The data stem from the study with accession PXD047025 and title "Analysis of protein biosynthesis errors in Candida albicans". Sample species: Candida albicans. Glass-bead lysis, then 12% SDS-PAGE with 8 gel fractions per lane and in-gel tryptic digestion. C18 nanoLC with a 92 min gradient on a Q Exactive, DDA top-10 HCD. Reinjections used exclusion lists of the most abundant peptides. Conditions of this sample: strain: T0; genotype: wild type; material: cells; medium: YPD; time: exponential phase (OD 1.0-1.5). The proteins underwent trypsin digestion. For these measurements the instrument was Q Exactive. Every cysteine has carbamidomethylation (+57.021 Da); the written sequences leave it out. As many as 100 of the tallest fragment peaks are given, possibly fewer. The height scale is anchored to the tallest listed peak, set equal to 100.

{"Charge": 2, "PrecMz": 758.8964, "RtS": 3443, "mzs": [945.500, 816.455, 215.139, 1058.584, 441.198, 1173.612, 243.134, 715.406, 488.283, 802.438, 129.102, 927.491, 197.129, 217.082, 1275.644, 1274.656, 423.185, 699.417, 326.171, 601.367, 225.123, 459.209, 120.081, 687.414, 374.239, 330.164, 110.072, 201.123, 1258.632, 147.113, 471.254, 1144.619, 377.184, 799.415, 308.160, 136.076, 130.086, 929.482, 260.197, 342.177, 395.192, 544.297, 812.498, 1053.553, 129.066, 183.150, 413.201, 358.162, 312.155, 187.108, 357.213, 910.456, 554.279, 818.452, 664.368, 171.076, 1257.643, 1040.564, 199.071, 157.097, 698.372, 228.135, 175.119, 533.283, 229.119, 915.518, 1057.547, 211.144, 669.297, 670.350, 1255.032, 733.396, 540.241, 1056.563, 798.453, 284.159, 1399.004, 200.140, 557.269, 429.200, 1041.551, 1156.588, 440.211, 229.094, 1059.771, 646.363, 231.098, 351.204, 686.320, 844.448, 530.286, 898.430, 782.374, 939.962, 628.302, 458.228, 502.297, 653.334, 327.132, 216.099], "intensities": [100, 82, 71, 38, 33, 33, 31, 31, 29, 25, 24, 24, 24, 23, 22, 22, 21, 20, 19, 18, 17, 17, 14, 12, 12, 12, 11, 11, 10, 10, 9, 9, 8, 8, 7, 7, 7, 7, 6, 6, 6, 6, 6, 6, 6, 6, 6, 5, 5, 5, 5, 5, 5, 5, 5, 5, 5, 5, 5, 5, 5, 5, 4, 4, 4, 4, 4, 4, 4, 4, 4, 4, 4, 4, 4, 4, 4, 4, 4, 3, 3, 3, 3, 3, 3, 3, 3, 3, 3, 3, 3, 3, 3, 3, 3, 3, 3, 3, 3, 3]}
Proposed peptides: {"ELTDLETNLNNLK": "99%"}
PTMs: none; Theoretical neutral mass: 1515.7781 Da; Bonds covered: 11 of 12; Protein: Probable kinetochore protein SPC24 (SPC24, Q5ALU2); Protein positions: 130-142; Measured neutral mass: 1515.778 Da; Order taken from the database: E1-L2
Ion assignments: 129.102 y1-H2O, 130.086 y1-NH3, 147.113 y1, 199.071 int TD-H2O, 200.140 int NL-CO, 201.123 int DL-CO, 215.139 a2, 216.099 int TN, 217.082 int TD, 225.123 b2-H2O, 228.135 int NL, 229.094 int NN, 229.119 int DL, 231.098 int ET, 243.134 b2, 260.197 y2, 312.155 int LTD-H2O, 326.171 b3-H2O, 330.164 int LTD, 342.177 int NLN, 357.213 y3-NH3, 358.162 int DLE, 374.239 y3, 441.198 b4-H2O, 458.228 int LETN, 459.209 b4, 471.254 y4-NH3, 488.283 y4, 554.279 b5-H2O, 601.367 y5, 715.406 y6, 798.453 y7-H2O, 816.455 y7, 927.491 y8-H2O, 945.500 y8, 1040.564 y9-H2O, 1041.551 y9-NH3, 1058.584 y9, 1156.588 y10-NH3, 1173.612 y10, 1257.643 y11-NH3, 1274.656 y11